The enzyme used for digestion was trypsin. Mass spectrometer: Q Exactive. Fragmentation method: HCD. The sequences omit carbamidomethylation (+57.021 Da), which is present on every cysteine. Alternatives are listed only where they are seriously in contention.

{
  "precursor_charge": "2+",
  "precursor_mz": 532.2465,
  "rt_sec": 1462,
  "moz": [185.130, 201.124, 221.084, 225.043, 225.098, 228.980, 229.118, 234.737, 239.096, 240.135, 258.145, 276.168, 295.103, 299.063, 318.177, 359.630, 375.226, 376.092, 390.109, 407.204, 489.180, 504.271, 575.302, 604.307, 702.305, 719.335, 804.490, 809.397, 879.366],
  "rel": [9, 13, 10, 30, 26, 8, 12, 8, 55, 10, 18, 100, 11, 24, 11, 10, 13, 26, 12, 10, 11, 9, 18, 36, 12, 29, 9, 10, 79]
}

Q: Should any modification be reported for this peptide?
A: No, none.

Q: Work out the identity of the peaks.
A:
| m/z | ion |
|---|---|
| 276.168 | y2+ +TR |
| 604.307 | y5+ +NVD |
| 719.335 | y6+ +D |
| 879.366 | y7+ +C |
| 185.130 | b2+ +AL |
| 702.305 | y6-NH3+ |
| 390.109 | CDN internal |
| 489.180 | CDNV internal |

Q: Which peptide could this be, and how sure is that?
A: ALCDNVDTR (0.99)